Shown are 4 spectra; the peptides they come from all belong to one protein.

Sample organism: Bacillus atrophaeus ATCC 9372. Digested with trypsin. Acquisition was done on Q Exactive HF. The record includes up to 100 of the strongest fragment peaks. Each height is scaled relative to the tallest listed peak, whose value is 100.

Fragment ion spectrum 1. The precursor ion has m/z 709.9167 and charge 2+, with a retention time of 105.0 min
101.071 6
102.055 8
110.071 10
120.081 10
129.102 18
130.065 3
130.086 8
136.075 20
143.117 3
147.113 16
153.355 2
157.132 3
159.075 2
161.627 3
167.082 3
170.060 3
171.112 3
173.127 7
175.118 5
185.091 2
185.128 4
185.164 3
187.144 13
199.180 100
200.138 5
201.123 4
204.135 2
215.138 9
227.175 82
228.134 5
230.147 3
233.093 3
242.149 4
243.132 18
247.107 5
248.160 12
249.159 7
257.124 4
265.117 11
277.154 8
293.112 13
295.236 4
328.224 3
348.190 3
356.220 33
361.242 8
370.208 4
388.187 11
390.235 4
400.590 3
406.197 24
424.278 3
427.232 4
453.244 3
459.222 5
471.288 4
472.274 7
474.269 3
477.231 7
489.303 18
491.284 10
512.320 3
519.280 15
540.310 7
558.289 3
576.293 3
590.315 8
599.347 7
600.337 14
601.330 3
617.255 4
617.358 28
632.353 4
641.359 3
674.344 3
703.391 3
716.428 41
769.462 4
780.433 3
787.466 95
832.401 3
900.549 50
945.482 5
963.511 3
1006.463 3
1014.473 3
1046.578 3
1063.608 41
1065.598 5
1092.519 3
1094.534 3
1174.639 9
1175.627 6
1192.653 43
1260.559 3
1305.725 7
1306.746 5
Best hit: ILEYLAVQQLTK
Probability correct: 0.99
Assignments:
Q immonium: 101.071
E immonium: 102.055
y1-H2O: 129.102
y1-NH3: 130.086
Y immonium: 136.075
int(AV-CO): 143.117
y1: 147.113
int(LA-CO): 157.132
int(AV): 171.112
int(LA): 185.128
int(LT-CO): 187.144
a2: 199.180
int(VQ-CO): 200.138
int(LT): 215.138
b2: 227.175
int(VQ): 228.134
y2-H2O: 230.147
int(QL): 242.149
int(LE): 243.132
y2: 248.160
int(YL-CO): 249.159
int(QQ): 257.124
int(EY-CO): 265.117
int(YL): 277.154
int(EY): 293.112
a3: 328.224
int(YLA): 348.190
b3: 356.220
y3: 361.242
int(QQL): 370.208
int(LEY-H2O): 388.187
int(LEY): 406.197
int(AVQQ): 427.232
y4-H2O: 471.288
y4-NH3: 472.274
int(EYLA): 477.231
y4: 489.303
a4: 491.284
b4: 519.280
y5-H2O: 599.347
y5-NH3: 600.337
y5: 617.358
b6: 703.391
y6: 716.428
y7-H2O: 769.462
y7: 787.466
y8: 900.549
y9-NH3: 1046.578
y9: 1063.608
y10-H2O: 1174.639
y10-NH3: 1175.627
y10: 1192.653
y11: 1305.725

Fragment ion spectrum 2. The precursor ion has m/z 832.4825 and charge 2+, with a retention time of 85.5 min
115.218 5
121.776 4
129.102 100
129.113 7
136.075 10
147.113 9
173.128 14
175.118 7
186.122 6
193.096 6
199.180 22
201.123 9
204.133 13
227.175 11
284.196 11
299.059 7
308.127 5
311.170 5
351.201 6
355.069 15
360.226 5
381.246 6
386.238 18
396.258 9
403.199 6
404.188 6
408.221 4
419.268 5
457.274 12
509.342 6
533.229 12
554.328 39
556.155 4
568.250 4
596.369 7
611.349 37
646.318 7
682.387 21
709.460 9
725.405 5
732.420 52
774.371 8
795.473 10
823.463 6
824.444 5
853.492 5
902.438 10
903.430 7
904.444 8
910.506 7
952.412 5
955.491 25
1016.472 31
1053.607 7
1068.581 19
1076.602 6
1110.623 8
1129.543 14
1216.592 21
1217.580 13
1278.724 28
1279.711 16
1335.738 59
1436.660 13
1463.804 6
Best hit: SLKGPILC[Carbamidomethyl]LAGPPGVGK
Probability correct: 0.99
Assignments:
y1-H2O: 129.102
y1: 147.113
a2: 173.128
y2-H2O: 186.122
b2: 201.123
y2: 204.133
int(PGVG): 311.170
int(PPGV): 351.201
y4: 360.226
int(GPIL): 381.246
b4: 386.238
int(LKGP): 396.258
int(PPGVG): 408.221
y5: 457.274
y6: 554.328
b6: 596.369
y7: 611.349
y8: 682.387
b7: 709.460
y15++: 732.420
y9: 795.473
parent-H2O++: 823.463
y10: 955.491
b10: 1053.607
y11: 1068.581
b11: 1110.623
y13: 1278.724
y14: 1335.738
Probable second peptide in the scan: LLGYSINQQIENDR (2+), giving y1 175.118, b2 227.175, b3 284.196, y3 404.188, y4 533.229, y6 774.371, y8 1016.472, y10 1216.592

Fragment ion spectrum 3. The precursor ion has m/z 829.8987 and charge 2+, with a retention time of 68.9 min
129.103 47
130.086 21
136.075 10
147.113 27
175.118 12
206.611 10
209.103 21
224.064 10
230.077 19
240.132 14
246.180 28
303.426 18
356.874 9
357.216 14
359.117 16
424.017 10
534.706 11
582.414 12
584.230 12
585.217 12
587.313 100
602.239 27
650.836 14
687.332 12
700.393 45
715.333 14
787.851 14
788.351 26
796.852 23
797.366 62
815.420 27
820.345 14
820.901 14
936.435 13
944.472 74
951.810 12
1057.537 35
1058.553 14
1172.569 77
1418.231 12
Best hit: DNEKDIEDIPESVR
Probability correct: 0.99
Assignments:
y1: 175.118
b2: 230.077
b3: 359.117
b5-H2O: 584.230
b5-NH3: 585.217
y5: 587.313
b5: 602.239
y11++: 650.836
a6: 687.332
y6: 700.393
b6: 715.333
y7: 815.420
y8: 944.472
y9: 1057.537
y10: 1172.569

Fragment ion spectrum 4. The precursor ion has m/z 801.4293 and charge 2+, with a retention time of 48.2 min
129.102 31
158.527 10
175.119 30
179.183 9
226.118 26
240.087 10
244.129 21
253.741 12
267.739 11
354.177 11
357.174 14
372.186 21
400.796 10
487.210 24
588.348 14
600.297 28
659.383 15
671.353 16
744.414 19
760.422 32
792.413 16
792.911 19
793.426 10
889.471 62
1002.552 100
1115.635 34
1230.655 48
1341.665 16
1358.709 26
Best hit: DKQDILETAAVKDR
Probability correct: 0.99
Assignments:
y1: 175.119
b2-H2O: 226.118
b2: 244.129
b3-H2O: 354.177
int(QDI): 357.174
b3: 372.186
b4: 487.210
y5: 588.348
b5: 600.297
y6: 659.383
y12-NH3++: 671.353
y7: 760.422
parent-H2O++: 792.413
parent-NH3++: 792.911
y8: 889.471
y9: 1002.552
y10: 1115.635
y11: 1230.655
y12: 1358.709

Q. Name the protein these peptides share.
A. Lon protease (lon, A0ABM5LZH6).

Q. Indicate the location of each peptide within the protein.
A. DKQDILETAAVKDR (177-190), ILEYLAVQQLTK (332-343), SLKGPILCLAGPPGVGK (344-360), DNEKDIEDIPESVR (737-750).

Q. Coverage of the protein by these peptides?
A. The coverage comes to 57 of 774 residues, or 7%.